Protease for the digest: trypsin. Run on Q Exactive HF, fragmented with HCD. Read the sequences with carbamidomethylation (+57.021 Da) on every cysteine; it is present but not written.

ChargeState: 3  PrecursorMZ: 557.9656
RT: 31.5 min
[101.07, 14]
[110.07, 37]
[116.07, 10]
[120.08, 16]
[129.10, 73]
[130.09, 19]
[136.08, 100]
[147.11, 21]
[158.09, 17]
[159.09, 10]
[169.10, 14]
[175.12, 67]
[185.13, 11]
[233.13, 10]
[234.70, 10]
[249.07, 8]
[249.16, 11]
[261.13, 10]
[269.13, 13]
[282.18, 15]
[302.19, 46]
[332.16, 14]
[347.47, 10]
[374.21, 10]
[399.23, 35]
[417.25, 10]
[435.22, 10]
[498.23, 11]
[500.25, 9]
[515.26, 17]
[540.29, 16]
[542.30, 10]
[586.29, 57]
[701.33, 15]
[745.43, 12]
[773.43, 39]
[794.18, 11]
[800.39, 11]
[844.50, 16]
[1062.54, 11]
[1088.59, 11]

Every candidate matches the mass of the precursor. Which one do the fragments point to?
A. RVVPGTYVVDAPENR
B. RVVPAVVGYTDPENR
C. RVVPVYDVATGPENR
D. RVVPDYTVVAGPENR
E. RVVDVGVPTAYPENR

A, i.e. RVVPGTYVVDAPENR. Compare the matched b and y ions: 7 for A, 2 for B, 2 for C, 2 for D and 2 for E.

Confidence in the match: firm
Annotated peaks: {"b2-NH3²⁺": 120.08, "Y immonium": 136.08, "y1-NH3": 158.09, "int(AP)": 169.10, "y1": 175.12, "y4-NH3": 498.23, "y4": 515.26, "y5": 586.29, "y6": 701.33, "b7": 773.43, "y7": 800.39, "y9": 1062.54}